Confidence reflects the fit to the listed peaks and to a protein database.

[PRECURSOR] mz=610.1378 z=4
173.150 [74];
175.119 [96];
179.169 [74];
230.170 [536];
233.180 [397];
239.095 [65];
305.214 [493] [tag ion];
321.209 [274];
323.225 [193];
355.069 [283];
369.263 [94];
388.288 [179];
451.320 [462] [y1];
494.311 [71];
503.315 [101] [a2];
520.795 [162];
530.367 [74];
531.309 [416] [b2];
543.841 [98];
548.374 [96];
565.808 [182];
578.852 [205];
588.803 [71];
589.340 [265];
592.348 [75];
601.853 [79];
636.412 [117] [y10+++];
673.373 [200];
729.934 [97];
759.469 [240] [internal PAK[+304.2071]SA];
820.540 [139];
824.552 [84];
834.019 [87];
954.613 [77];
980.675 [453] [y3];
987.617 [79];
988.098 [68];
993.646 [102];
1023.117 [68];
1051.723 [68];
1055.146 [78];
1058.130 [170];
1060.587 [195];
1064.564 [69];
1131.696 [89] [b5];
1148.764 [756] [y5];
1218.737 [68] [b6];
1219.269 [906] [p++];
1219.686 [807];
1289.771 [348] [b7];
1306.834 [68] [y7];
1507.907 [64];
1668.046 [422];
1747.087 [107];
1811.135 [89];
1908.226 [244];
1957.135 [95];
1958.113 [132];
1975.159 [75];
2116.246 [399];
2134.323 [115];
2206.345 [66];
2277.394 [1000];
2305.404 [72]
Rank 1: [+304.2071]-PEPAK[+304.2071]SAPAPK[+304.2071]K[+304.2071]
Probability correct: 99%
Elemental formula: C87[13C]28H193N19[15N]8O28 | Matched intensity: 34% | Neutral mass: 2436.522 Da

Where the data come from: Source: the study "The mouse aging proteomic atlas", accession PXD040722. Source organism: Mus musculus. Sample details: strain: C57BL/6J; genotype: wild type; mixed in run: ages 6, 15, 24 and 30 months. Digestion: trypsin. Run on Orbitrap Fusion Lumos.